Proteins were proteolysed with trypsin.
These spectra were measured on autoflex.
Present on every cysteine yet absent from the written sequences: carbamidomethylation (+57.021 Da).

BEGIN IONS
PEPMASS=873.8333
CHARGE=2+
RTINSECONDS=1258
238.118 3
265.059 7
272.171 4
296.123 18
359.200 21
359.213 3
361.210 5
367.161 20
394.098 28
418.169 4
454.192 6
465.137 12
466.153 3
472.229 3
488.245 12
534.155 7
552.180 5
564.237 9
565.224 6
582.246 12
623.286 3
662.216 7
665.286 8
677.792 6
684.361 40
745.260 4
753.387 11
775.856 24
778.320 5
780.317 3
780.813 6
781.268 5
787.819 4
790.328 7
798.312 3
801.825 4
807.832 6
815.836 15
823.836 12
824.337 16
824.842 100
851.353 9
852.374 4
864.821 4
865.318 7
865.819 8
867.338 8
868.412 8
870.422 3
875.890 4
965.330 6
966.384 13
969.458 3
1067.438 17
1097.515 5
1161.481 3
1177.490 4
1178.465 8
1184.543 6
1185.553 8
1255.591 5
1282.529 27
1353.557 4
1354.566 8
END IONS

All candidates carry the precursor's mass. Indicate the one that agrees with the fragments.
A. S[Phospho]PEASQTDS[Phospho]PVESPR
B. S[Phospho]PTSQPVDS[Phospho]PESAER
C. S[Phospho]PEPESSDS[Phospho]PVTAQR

Select A (S[Phospho]PEASQTDS[Phospho]PVESPR). Matched b and y ion counts: 15 for A, 2 for B and 5 for C.

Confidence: 0.99
Assignments: y2 at 272.171, y3 at 359.200, y4 at 488.245, y6 at 684.361, y7 at 851.353, y8 at 966.384, y9 at 1067.438, y11 at 1282.529, y12 at 1353.557, y14++ at 790.328, b2 at 265.059, b3 at 394.098, b4 at 465.137, b5 at 552.180, b7 at 781.268, y7-H3PO4 at 753.387, y8-H3PO4 at 868.412, y9-H3PO4 at 969.458, y10-H3PO4 at 1097.515, y10-H2O at 1177.490, y10-NH3 at 1178.465, y11-H3PO4 at 1184.543, y12-H3PO4 at 1255.591, b3-H3PO4 at 296.123, b4-H3PO4 at 367.161, b5-H3PO4 at 454.192, b5-H2O at 534.155, b6-H3PO4 at 582.246, b6-H2O at 662.216, b8-H3PO4 at 798.312, b9-H3PO4 at 965.330, p-H3PO4++ at 824.842, p-H2O++ at 864.821, p-NH3++ at 865.318, p-NH3++ iso1 at 865.819, y11-H3PO4 iso1 at 1185.553